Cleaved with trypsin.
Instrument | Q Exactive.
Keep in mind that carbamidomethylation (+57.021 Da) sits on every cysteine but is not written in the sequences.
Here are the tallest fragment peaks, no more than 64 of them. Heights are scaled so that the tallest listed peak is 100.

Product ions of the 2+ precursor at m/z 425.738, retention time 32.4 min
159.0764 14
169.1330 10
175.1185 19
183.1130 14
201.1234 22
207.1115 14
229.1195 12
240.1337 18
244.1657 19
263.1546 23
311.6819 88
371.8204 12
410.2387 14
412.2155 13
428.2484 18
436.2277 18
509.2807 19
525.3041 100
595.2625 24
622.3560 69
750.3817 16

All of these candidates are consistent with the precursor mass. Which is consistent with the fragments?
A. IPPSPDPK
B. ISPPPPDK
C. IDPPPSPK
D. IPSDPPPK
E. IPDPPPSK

Answer: C

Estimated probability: 99%
Assigned peaks:
mz,ion
201.1234,a2+
229.1195,b2+
244.1657,y2+
263.1546,y5++
311.6819,y6++
410.2387,y4-H2O+
428.2484,y4+
525.3041,y5+
622.3560,y6+